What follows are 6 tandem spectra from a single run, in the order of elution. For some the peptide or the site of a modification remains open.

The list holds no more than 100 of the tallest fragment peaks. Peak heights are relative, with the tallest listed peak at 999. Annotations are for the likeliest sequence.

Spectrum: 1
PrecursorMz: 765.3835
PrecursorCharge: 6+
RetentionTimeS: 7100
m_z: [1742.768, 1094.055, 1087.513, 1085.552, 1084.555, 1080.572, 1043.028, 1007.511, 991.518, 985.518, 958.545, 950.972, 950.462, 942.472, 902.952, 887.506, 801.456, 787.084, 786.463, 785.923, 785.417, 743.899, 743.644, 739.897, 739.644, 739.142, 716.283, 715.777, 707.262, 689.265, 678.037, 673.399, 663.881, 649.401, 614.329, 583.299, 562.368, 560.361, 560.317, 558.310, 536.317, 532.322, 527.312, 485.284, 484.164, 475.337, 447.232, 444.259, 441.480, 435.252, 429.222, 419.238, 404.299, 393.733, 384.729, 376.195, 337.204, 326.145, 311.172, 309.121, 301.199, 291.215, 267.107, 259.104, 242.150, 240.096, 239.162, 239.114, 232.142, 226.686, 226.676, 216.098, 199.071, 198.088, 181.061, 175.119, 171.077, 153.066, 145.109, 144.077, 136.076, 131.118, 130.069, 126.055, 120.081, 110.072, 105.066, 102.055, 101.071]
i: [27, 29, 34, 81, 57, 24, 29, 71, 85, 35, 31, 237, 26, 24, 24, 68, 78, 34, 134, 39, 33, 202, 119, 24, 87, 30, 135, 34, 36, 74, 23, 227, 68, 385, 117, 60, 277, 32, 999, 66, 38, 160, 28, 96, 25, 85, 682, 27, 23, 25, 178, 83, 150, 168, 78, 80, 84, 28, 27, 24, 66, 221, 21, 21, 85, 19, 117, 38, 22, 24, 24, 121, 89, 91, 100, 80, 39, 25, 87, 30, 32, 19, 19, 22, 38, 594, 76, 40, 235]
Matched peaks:
291.215 y1 +K[iTRAQ4plex]
404.299 y2 +L
475.337 y3 +A
562.368 y4 +S
649.401 y5 +S
786.463 y6 +H
393.733 y6++
887.506 y7 +T
444.259 y7++
958.545 y8 +A
536.317 y9++ +L
1080.572 y17++
232.142 b1 +[iTRAQ4plex]-S
376.195 b3 +GS
447.232 b4 +A
560.317 b5 +L
673.399 b6 +L
801.456 b7 +Q
384.729 y6-H2O++
435.252 y7-H2O++
527.312 y9-H2O++
429.222 b4-H2O
419.238 a4
532.322 a5
198.088 QS-H2O internal
216.098 QS internal
239.114 TH internal
242.150 LQ internal
326.145 THS internal
485.284 DPK[iTRAQ4plex] internal
614.329 EDPK[iTRAQ4plex] internal
101.071 immonium Q
102.055 immonium E
110.072 immonium H
145.109 tag ion
Best candidate: [iTRAQ4plex]-SGSALLQS[Phospho]QSSTEDPK[iTRAQ4plex]DEPTELK[iTRAQ4plex]QDSEDLATHSSALK[iTRAQ4plex] selected as M+1 [25%] / [iTRAQ4plex]-SGSALLQSQSS[Phospho]TEDPK[iTRAQ4plex]DEPTELK[iTRAQ4plex]QDSEDLATHSSALK[iTRAQ4plex] selected as M+1 [20%] / [iTRAQ4plex]-SGSALLQSQS[Phospho]STEDPK[iTRAQ4plex]DEPTELK[iTRAQ4plex]QDSEDLATHSSALK[iTRAQ4plex] selected as M+1 [15%] / [iTRAQ4plex]-SGSALLQSQSSTEDPK[iTRAQ4plex]DEPT[Phospho]ELK[iTRAQ4plex]QDSEDLATHSSALK[iTRAQ4plex] selected as M+1 [10%] / something unlisted [30%]
The site of the modification is ambiguous.

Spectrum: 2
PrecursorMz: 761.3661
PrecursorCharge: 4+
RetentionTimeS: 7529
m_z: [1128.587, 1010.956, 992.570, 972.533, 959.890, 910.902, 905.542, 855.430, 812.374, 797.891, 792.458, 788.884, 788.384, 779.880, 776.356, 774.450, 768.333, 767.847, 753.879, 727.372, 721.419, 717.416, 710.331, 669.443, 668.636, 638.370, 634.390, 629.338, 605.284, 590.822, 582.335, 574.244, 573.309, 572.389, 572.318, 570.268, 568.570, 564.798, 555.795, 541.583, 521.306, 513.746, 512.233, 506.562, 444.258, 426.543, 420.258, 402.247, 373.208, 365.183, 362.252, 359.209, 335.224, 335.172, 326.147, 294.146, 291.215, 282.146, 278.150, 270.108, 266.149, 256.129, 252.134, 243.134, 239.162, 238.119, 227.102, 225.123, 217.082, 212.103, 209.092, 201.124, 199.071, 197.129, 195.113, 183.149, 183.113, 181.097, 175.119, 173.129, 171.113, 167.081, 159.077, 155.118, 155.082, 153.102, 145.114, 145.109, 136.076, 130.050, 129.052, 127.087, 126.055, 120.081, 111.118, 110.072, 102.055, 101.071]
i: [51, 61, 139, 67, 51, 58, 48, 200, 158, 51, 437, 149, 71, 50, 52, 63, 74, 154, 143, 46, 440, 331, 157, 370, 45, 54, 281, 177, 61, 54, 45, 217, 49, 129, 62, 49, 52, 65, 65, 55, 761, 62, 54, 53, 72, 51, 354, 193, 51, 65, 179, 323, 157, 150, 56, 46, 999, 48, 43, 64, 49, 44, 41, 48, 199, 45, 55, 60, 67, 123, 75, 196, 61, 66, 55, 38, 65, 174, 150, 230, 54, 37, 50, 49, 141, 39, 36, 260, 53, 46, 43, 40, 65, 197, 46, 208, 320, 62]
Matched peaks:
291.215 y1 +K[iTRAQ4plex]
420.258 y2 +E
521.306 y3 +T
634.390 y4 +L
721.419 y5 +S
792.458 y6 +A
905.542 y7 +L
992.570 y8 +S
402.247 y2-H2O
774.450 y6-H2O
717.416 b5-H3PO4
359.209 b5-H3PO4++
972.533 b8-H3PO4
570.268 b9-H3PO4++
776.356 b13-H3PO4++
959.890 b16-H2O++
238.119 PTG-H2O internal
256.129 PTG internal
326.147 PNN internal
373.208 ASLT internal
102.055 immonium E
145.109 tag ion
Best candidate: [iTRAQ4plex]-SSK[iTRAQ4plex]GS[Phospho]PTGS[Phospho]SPNNASELSLASLTEK[iTRAQ4plex] selected as M+1 [50%] / [iTRAQ4plex]-SSK[iTRAQ4plex]GS[Phospho]PTGSS[Phospho]PNNASELSLASLTEK[iTRAQ4plex] selected as M+1 [30%] / [iTRAQ4plex]-S[Phospho]SK[iTRAQ4plex]GSPTGS[Phospho]SPNNASELSLASLTEK[iTRAQ4plex] selected as M+1 [5%] / something unlisted [15%]
The site of the modification is ambiguous.

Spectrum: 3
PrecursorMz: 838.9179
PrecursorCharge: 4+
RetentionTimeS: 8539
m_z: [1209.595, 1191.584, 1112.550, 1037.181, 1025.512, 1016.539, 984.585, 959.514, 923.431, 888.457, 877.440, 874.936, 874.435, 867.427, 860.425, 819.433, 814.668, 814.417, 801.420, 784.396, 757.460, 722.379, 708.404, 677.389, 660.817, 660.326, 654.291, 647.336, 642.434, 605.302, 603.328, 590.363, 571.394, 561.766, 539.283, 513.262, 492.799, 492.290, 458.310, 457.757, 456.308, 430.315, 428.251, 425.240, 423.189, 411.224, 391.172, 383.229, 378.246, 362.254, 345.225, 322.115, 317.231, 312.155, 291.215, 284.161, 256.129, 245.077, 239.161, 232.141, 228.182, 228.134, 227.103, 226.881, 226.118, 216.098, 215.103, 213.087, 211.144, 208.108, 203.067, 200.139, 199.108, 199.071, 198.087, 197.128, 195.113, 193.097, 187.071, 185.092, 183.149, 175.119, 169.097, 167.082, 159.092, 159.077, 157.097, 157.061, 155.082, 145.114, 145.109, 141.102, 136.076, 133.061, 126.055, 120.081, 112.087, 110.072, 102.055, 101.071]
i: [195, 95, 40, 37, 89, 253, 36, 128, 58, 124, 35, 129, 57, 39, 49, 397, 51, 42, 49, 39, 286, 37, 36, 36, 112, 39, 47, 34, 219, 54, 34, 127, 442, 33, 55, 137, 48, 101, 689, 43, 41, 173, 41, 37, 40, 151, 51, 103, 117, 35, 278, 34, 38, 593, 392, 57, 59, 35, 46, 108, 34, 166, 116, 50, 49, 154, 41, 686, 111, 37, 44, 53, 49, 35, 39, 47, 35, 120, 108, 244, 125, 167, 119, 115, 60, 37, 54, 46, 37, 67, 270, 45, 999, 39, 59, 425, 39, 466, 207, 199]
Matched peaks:
291.215 y1 +K[iTRAQ4plex]
378.246 y2 +S
492.290 y3 +N
722.379 y5 +TE
819.433 y6 +P
654.291 y10++
923.431 y15++
232.141 b1 +[iTRAQ4plex]-S
345.225 b2 +L
458.310 b3 +L
571.394 b4 +L
642.434 b5 +A
757.460 b6 +D
801.420 y6-H2O
888.457 y7-H3PO4
1025.512 y8-H3PO4
513.262 y8-H3PO4++
1112.550 y9-H3PO4
1209.595 y10-H3PO4
605.302 y10-H3PO4++
874.435 y15-H3PO4++
317.231 a2
430.315 a3
157.097 PS-CO internal
159.077 AD-CO internal
167.082 PS-H2O internal
183.149 LP-CO internal
185.092 PS internal
187.071 AD internal
198.087 TN-H2O internal
199.108 PT internal
200.139 NL-CO internal
203.067 DS internal
211.144 LP internal
213.087 PD internal
215.103 DV internal
216.098 TN internal
226.118 QP internal
228.134 NL internal
312.155 PDV internal
411.224 PDVV internal
425.240 LPDV internal
539.283 PDVVQ internal
101.071 immonium Q
102.055 immonium E
110.072 immonium H
136.076 immonium Y
145.109 tag ion
874.936 y15-H3PO4++ M+1
Best candidate: [iTRAQ4plex]-SLLLADSNGYTNLPDVVQPSHS[Phospho]PTENSK[iTRAQ4plex] selected as M+1 [50%] / [iTRAQ4plex]-SLLLADSN[Deamidated]GYTNLPDVVQPS[Phospho]HSPTENSK[iTRAQ4plex] [45%]

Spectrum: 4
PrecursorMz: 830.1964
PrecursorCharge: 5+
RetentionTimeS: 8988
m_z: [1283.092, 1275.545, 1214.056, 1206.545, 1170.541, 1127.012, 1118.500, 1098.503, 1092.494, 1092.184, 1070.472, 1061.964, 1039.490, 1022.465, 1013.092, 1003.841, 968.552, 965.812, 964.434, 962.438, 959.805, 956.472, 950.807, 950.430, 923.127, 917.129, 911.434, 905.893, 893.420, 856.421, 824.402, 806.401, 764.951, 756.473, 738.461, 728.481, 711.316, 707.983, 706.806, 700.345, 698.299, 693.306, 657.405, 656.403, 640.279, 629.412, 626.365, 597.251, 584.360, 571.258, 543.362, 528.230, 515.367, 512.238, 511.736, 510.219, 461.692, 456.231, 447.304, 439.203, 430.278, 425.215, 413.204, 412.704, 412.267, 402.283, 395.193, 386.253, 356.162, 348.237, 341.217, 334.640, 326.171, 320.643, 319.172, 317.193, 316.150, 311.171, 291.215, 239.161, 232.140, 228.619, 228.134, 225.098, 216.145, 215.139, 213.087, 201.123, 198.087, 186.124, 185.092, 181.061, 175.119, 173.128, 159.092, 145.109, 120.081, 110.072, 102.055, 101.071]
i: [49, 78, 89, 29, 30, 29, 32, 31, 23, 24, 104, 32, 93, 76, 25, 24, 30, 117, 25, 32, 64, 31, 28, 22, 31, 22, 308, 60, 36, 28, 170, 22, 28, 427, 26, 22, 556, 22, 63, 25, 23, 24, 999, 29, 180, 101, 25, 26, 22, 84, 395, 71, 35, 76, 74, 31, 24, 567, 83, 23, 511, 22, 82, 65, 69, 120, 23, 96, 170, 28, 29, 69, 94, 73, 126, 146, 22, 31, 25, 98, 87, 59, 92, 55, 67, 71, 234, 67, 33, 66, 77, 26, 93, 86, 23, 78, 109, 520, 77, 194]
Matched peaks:
175.119 y1 +R
232.140 y2 +G
319.172 y3 +S
456.231 y4 +H
228.619 y4++
571.258 y5 +D
461.692 y8++ +LAS[Phospho]
216.145 b1 +[iTRAQ4plex]-A
317.193 b2 +T
430.278 b3 +L
543.362 b4 +L
657.405 b5 +N
756.473 b6 +V
968.552 b8 +PD
965.812 b26+++
439.203 y4-NH3
640.279 y6-H3PO4
320.643 y6-H3PO4++
711.316 y7-H3PO4
356.162 y7-H3PO4++
824.402 y8-H3PO4
412.704 y8-H3PO4++
911.434 y9-H3PO4
1039.490 y10-H3PO4
1170.541 y22-H3PO4++
1214.056 y23-H3PO4++
412.267 b3-H2O
738.461 b6-H2O
402.283 a3
515.367 a4
629.412 a5
728.481 a6
173.128 LS-CO internal
185.092 PD-CO internal
201.123 LS internal
213.087 PD internal
215.139 TL internal
225.098 HS internal
228.134 LN internal
311.171 NVP internal
316.150 DLS internal
326.171 PDL internal
341.217 LLN internal
413.204 PDLS internal
425.215 SIHS internal
528.230 PDLSD internal
101.071 immonium Q
102.055 immonium E
110.072 immonium H
145.109 tag ion
Best candidate: [iTRAQ4plex]-ATLLNVPDLSDSIHSANASERDDISEIQSLAS[Phospho]DHSGR selected as M+2 [95%]
Elemental formula: C165[13C]3H275N51[15N]O68P | Explained intensity: 79% | Backbone bonds with an ion: 14 of 36

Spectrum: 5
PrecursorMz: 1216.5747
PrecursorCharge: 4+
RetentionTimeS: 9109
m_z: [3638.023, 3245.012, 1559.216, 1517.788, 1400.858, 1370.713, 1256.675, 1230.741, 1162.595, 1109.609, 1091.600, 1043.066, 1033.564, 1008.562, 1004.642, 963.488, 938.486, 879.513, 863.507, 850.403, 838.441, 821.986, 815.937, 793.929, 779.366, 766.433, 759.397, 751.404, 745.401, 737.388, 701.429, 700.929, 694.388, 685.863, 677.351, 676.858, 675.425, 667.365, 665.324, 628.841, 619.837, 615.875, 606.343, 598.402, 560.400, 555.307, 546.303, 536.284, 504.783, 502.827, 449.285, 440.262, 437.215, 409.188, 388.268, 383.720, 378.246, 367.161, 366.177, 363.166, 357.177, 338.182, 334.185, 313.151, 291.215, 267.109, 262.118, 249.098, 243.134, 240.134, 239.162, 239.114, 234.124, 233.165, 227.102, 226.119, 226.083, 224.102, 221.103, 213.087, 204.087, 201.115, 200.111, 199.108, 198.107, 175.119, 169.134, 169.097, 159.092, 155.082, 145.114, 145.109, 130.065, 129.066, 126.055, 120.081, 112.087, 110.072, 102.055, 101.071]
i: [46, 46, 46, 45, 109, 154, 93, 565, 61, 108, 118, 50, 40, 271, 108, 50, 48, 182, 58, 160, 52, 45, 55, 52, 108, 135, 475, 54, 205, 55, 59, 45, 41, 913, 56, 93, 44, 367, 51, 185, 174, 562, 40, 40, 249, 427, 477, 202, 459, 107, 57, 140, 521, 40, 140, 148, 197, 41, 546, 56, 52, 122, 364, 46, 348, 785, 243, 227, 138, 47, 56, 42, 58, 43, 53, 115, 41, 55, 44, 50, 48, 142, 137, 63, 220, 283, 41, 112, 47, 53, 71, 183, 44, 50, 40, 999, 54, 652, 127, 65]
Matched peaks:
175.119 y1 +R
560.400 y3 +K[iTRAQ4plex]L
675.425 y4 +D
1004.642 y6 +GK[iTRAQ4plex]
502.827 y6++
1230.741 y8 +PE
615.875 y8++
1400.858 y10 +GI
700.929 y10++
821.986 y12++ +IE
667.365 b5
334.185 b5++
766.433 b6 +V
383.720 b6++
879.513 b7 +L
440.262 b7++
1008.562 b8 +E
504.783 b8++
1109.609 b9 +T
555.307 b9++
1256.675 b10 +F
628.841 b10++
1370.713 b11 +N
685.863 b11++
1517.788 b12 +F
759.397 b12++
815.937 b13++ +L
1091.600 b9-H2O
546.303 b9-H2O++
619.837 b10-H2O++
676.858 b11-H2O++
677.351 b11-NH3++
155.082 PG internal
199.108 PE-CO internal
227.102 PE internal
234.124 FN-CO internal
243.134 LE internal
262.118 FN internal
357.177 LEN internal
363.166 TFN internal
367.161 PPGD internal
409.188 FNF internal
102.055 immonium E
112.087 immonium R-NH3
120.081 immonium F
145.109 tag ion
701.429 y10++ M+1
Best candidate: [iTRAQ4plex]-RPPGDVLETFNFLENADDS[Phospho]DEEENDM[Oxidation]IEGIPEGK[iTRAQ4plex]DK[iTRAQ4plex]LR selected as M+1 [70%] / [iTRAQ4plex]-RPPGDVLETFNFLENADDS[Phospho]DEEEN[Deamidated]DM[Oxidation]IEGIPEGK[iTRAQ4plex]DK[iTRAQ4plex]LR [10%] / [iTRAQ4plex]-RPPGDVLETFNFLEN[Deamidated]ADDS[Phospho]DEEENDM[Oxidation]IEGIPEGK[iTRAQ4plex]DK[iTRAQ4plex]LR [5%]
The extra dalton could be deamidation or an isotope peak.

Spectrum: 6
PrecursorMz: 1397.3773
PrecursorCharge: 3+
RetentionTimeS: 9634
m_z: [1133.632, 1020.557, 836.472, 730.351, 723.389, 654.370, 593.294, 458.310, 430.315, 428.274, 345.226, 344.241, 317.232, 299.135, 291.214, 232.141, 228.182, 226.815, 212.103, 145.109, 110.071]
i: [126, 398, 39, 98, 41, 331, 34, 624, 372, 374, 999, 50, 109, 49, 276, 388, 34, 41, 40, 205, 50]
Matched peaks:
291.214 y1 +K[iTRAQ4plex]
428.274 y2 +H
654.370 y4 +PE
232.141 b1 +[iTRAQ4plex]-S
345.226 b2 +L
458.310 b3 +L
723.389 y5-H3PO4
836.472 y6-H3PO4
1020.557 y8-H3PO4
317.232 a2
430.315 a3
212.103 PN internal
299.135 PNS internal
110.071 immonium H
145.109 tag ion
Best candidate: [iTRAQ4plex]-SLLPNSSQDELMEVEK[iTRAQ4plex]SEQPLSQVLPSLS[Phospho]PEHK[iTRAQ4plex] selected as M+2 [80%] / [iTRAQ4plex]-SLLPNSSQDELMEVEK[iTRAQ4plex]SEQPLSQVLPS[Phospho]LSPEHK[iTRAQ4plex] selected as M+2 [5%]
The site of the modification is ambiguous.

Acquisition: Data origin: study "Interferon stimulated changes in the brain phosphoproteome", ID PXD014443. Biological source: Mus musculus. Experimental condition: material: primary astrocytes; extract: singly phosphorylated peptides; fraction: 2. Digestion enzyme: trypsin. Measurements were performed with Q Exactive as the instrument.